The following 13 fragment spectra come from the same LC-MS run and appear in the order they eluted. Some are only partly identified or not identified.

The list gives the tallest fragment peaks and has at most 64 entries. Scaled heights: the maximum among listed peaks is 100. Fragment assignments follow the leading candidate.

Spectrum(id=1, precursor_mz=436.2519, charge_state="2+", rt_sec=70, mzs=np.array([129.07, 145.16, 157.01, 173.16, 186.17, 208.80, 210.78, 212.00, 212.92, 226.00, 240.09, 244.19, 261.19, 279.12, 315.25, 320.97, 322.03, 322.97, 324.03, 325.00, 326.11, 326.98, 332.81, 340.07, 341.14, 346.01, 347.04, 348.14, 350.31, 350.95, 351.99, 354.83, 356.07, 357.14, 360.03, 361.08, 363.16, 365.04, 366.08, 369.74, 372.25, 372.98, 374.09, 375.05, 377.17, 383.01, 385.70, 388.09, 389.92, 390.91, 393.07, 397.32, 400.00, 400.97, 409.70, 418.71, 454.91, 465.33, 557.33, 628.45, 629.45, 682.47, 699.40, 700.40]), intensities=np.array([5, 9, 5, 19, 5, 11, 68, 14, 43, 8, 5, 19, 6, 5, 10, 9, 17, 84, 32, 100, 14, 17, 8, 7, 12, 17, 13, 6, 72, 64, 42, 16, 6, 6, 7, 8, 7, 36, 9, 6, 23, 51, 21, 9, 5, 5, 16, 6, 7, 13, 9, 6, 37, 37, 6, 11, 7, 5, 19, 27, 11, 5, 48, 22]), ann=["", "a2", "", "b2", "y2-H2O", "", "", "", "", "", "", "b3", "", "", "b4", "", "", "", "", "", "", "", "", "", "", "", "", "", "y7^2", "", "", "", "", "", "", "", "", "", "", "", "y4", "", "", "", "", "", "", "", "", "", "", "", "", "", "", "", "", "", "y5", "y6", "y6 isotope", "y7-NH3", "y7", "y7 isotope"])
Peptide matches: {"TAAAK[Carbamidomethyl]PAGK": "90%"}
Theoretical neutral mass: 870.4923 Da
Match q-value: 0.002

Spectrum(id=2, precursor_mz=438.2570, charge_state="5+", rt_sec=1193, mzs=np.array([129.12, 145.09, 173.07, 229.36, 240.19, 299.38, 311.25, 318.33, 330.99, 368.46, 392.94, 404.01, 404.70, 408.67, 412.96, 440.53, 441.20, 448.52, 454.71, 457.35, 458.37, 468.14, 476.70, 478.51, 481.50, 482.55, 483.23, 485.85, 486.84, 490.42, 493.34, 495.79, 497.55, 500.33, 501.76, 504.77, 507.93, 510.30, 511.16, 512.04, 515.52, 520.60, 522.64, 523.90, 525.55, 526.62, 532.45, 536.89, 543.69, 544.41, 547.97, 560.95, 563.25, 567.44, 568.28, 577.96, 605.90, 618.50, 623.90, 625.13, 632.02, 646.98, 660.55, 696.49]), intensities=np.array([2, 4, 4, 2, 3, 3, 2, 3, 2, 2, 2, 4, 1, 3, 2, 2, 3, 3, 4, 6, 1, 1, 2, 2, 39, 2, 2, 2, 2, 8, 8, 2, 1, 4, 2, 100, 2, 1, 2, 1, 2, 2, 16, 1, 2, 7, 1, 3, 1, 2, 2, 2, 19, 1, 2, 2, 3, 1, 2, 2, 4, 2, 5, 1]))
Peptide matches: no reliable match

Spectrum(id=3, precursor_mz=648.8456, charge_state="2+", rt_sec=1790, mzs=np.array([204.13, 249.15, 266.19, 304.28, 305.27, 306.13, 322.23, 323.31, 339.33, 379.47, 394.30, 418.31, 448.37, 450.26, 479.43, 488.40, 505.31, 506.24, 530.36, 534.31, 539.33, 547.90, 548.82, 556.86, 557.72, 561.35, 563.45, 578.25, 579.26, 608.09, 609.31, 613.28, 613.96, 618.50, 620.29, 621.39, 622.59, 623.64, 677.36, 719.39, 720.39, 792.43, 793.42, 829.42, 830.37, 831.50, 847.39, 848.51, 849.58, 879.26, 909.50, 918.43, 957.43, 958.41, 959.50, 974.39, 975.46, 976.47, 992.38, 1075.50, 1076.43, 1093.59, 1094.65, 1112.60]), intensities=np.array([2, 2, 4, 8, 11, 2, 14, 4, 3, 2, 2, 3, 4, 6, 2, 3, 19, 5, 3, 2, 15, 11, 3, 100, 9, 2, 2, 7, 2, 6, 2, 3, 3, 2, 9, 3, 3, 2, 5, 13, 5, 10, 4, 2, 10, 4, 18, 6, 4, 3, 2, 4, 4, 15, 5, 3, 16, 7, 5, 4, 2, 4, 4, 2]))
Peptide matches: no confident match

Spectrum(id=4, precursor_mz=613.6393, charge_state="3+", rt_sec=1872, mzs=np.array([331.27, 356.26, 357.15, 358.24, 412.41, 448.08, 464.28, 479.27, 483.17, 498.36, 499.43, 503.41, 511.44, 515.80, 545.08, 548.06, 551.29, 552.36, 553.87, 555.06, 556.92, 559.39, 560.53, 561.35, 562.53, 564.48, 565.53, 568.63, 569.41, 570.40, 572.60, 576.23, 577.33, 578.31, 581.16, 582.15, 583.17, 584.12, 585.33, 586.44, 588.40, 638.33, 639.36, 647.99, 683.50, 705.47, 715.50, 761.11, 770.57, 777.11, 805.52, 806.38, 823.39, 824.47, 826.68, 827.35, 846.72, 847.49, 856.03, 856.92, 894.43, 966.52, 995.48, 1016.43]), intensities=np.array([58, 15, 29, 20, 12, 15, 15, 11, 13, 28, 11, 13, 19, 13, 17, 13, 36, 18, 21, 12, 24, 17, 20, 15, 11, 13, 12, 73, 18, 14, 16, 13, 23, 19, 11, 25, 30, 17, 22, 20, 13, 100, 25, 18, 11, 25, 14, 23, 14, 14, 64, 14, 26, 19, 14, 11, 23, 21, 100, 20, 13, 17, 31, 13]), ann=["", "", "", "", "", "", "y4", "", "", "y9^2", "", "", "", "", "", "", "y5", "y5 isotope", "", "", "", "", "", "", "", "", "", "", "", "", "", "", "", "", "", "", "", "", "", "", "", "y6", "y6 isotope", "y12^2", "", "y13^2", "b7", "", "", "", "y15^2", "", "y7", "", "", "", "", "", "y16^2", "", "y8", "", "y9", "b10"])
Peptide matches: {"KTAEDVAETAK[Carbamidomethyl]SSTTSR": "75%"}

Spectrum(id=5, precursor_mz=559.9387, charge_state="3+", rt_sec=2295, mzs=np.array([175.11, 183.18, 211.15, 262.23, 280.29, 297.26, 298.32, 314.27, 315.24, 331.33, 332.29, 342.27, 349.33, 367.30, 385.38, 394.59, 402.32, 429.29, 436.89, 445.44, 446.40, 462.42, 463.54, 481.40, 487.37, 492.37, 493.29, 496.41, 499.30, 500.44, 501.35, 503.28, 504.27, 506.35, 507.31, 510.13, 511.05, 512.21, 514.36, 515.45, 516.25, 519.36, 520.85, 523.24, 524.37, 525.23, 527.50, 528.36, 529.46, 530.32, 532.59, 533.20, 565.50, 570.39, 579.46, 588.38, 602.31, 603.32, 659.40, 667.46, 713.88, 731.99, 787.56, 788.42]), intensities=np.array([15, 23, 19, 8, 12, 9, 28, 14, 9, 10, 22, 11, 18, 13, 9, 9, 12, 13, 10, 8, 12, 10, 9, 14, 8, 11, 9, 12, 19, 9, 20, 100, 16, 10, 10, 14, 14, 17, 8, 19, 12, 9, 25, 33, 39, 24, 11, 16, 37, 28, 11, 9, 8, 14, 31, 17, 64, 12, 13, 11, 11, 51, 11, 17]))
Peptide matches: no confident match

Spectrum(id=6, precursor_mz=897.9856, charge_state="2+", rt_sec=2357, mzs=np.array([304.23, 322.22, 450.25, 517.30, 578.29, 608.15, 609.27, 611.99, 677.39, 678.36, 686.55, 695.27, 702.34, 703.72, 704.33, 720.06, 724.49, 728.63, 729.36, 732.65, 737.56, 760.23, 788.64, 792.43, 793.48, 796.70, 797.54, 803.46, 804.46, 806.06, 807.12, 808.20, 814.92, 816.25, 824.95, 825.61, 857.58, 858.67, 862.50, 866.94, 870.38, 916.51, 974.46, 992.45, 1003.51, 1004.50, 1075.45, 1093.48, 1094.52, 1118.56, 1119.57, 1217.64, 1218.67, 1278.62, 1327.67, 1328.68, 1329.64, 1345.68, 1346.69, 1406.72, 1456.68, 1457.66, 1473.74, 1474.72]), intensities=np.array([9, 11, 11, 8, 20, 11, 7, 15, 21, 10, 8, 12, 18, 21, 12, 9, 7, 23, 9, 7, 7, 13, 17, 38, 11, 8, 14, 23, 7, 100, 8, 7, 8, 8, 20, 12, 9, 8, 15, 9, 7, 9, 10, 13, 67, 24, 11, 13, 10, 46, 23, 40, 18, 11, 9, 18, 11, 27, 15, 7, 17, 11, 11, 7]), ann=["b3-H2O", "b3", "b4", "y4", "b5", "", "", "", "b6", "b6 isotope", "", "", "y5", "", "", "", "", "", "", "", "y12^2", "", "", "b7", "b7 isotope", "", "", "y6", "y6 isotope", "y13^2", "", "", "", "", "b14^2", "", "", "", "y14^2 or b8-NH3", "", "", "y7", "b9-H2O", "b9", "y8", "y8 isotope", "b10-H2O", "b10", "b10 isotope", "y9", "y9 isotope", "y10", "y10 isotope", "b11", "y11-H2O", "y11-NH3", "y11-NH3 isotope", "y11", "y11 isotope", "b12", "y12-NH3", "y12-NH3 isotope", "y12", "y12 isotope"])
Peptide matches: {"ALHQQVDSLTK[Carbamidomethyl]QIEK": "90%"}
Theoretical neutral mass: 1793.9636 Da
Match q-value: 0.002

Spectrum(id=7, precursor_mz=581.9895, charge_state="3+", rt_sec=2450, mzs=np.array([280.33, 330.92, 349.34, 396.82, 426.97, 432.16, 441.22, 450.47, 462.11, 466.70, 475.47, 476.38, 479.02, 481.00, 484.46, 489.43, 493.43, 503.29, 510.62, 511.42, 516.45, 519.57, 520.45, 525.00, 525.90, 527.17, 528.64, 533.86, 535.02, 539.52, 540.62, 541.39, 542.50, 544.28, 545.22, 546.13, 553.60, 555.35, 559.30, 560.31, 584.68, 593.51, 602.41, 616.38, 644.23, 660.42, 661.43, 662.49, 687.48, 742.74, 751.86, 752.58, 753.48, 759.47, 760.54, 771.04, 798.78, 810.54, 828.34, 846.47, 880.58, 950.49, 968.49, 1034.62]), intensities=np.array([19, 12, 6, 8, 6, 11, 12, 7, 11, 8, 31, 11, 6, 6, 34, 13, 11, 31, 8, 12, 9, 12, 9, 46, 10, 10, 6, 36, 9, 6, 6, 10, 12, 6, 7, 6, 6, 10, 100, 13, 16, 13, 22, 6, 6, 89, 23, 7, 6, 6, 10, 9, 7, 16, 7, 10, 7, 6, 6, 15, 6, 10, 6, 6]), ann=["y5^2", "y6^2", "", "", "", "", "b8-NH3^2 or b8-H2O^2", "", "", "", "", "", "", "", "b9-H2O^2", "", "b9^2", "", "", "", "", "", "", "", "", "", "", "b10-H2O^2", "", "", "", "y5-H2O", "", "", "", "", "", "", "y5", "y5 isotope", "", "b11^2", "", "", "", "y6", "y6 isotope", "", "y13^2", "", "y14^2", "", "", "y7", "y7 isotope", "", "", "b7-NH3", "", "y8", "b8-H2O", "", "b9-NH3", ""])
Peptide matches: {"QIEK[Carbamidomethyl]LTGASVTPISSR": "55%", "QIE[Carbamidomethyl]KLTGASVTPISSR": "15%"}
The peaks do not settle the modification site.

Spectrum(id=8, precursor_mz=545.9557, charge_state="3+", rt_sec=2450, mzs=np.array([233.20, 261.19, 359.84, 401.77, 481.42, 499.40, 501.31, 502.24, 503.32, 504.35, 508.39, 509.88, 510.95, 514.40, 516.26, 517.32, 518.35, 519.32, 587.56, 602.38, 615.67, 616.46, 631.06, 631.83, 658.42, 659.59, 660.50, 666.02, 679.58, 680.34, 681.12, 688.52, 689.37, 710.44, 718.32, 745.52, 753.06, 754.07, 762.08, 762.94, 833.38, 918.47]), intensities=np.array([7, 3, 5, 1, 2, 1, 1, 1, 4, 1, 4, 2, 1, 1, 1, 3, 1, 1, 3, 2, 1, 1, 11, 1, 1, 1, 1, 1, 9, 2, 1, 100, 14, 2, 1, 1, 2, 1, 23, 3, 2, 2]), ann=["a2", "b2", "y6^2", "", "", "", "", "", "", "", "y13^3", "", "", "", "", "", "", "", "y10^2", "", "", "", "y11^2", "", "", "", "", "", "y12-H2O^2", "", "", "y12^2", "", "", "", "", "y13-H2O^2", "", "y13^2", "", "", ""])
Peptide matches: {"LFDSLVKDGEKAE[Carbamidomethyl]K": "25%", "LFDSLVKDGEK[Carbamidomethyl]AEK": "25%", "LFDSLVKDGE[Carbamidomethyl]KAEK": "20%"}
The peaks do not settle the modification site.

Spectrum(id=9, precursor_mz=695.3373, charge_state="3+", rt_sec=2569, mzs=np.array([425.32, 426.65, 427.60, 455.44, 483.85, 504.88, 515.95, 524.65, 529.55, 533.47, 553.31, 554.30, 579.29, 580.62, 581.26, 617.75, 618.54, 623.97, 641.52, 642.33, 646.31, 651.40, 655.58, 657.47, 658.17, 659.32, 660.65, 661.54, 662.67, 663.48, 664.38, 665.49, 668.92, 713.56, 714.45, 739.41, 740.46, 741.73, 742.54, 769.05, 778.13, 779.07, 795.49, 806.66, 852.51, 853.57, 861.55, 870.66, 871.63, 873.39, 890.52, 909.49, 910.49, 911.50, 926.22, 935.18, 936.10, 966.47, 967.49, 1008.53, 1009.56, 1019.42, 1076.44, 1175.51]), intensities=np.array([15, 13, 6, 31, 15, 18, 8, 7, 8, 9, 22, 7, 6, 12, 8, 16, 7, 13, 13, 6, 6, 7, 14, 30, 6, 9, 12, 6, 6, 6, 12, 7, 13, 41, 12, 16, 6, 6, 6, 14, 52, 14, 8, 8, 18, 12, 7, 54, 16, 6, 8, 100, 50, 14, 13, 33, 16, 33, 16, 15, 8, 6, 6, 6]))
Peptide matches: unknown

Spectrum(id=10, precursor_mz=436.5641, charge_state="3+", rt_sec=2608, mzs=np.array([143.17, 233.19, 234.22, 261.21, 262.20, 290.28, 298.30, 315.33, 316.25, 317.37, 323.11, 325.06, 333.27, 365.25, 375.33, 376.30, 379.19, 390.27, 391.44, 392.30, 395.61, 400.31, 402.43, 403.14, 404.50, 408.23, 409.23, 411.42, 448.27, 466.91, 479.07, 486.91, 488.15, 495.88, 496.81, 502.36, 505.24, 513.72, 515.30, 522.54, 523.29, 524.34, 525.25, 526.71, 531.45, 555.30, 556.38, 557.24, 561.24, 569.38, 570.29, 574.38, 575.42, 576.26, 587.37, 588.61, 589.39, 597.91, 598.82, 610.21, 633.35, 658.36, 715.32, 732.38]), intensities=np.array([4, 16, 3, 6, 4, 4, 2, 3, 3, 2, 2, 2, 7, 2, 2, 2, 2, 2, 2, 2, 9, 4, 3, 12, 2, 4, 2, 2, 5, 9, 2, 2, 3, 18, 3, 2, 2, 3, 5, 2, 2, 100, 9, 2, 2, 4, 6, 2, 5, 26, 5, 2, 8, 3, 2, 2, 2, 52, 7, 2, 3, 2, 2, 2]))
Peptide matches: no confident match

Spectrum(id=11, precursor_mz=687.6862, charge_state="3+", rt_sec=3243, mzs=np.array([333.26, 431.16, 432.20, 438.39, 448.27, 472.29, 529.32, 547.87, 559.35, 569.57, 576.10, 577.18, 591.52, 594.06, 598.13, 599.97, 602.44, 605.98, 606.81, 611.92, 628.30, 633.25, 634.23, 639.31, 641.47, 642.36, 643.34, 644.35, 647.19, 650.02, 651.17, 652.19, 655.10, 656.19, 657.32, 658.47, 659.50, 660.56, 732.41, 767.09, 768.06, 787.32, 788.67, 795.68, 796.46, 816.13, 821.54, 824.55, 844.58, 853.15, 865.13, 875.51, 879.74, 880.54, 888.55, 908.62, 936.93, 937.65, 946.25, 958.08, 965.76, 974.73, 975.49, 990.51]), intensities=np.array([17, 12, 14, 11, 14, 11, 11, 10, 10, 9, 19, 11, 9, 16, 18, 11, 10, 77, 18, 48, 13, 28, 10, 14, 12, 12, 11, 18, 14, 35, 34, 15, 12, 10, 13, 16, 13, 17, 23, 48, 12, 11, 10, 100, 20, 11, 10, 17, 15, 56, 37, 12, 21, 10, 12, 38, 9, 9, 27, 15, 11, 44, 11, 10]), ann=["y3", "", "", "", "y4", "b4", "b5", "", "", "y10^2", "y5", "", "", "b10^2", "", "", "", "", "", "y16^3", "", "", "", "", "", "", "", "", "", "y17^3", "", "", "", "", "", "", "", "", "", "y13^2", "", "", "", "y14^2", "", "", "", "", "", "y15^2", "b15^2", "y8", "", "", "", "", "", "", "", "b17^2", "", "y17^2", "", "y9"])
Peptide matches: {"IDQDGPK[Carbamidomethyl]LFDSLVKDGEK": "55%", "IDQDGPKLFD[Carbamidomethyl]SLVKDGEK": "5%", "[Carbamidomethyl]-IDQDGPKLFDSLVKDGEK": "5%"}
The peaks do not settle the modification site.

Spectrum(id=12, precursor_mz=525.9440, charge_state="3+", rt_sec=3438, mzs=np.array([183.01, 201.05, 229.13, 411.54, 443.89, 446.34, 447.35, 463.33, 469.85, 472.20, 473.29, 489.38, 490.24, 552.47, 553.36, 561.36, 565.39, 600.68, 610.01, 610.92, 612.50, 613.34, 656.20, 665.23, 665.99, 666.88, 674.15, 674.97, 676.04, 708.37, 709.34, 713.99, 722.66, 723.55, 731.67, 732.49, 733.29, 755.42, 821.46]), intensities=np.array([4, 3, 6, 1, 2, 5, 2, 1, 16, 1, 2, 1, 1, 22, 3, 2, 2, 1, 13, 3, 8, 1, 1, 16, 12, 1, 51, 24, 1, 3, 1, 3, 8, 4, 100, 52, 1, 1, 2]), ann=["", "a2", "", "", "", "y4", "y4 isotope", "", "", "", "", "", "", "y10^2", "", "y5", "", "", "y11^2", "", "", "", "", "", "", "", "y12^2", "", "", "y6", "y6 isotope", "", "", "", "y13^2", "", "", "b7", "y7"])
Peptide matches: {"IDQ[Deamidated]DGPKLFDSLVK": "95%"}
Theoretical neutral mass: 1574.8192 Da
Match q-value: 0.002

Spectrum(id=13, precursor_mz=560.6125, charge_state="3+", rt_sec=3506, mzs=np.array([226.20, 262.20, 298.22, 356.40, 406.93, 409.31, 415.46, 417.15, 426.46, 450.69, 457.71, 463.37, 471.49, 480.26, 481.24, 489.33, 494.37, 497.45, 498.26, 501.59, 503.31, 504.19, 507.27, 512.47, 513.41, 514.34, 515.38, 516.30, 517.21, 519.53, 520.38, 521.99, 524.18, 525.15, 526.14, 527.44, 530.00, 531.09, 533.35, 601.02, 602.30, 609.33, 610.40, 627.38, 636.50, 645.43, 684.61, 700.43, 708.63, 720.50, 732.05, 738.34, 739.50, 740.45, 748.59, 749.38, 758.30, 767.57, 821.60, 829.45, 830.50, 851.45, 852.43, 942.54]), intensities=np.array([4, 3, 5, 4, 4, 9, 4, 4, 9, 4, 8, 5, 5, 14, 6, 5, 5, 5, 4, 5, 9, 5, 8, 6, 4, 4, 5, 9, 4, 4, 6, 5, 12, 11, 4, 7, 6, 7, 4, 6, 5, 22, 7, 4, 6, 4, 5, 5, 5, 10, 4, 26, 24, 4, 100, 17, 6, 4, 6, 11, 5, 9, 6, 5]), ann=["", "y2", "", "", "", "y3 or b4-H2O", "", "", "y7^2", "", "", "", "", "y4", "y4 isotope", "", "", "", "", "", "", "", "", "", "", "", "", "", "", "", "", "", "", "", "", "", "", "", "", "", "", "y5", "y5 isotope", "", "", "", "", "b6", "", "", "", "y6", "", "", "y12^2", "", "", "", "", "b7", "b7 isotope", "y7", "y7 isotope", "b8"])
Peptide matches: {"ALGK[Carbamidomethyl]WSELEEAFDK": "60%", "ALGKWSE[Carbamidomethyl]LEEAFDK": "5%", "[Carbamidomethyl]-ALGKWSELEEAFDK": "5%"}
The peaks do not settle the modification site.

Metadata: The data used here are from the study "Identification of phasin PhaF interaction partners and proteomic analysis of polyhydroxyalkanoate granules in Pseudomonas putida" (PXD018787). Species of origin: Pseudomonas putida KT2440. The sample: strain: KT2440; material: soluble cell lysate, Ni-Sepharose eluate; treatment: His6-PhaF bait pull-down; medium: M63 nitrogen-limited minimal medium with 15 mM sodium octanoate; time: 24 hours; extract: Ni-Sepharose affinity elution. Enzyme: trypsin. Which instrument and fragmentation? LTQ Orbitrap Velos and CID. Fragment m/z values are accurate only to about 0.5.